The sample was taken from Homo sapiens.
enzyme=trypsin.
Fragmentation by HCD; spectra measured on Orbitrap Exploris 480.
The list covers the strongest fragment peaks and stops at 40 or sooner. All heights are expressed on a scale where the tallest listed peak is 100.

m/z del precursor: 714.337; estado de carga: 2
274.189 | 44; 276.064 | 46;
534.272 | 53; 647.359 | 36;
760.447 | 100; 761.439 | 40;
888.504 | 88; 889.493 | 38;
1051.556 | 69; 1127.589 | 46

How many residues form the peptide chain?
Number of residues: 11.

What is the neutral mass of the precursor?
Applying (m/z − 1.00728) × 2 yields 1426.659 Da.

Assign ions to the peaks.
274.189 y(2); 534.272 y(4); 647.359 y(5); 760.447 y(6); 888.504 y(7); 1051.556 y(8); 276.064 b(2)

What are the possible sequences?
C(+57.02)DTYQLIMEVR
Assignment confidence: 99%

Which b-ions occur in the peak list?
b2.

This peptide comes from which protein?
Desmocollin-1 (DSC1, Q08554), residues 315 to 325.

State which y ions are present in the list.
y2, y4, y5, y6, y7 and y8.

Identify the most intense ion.
Ion y(6) is the peak at m/z 760.447: the last 6 residues (LIMEVR), charge 1+.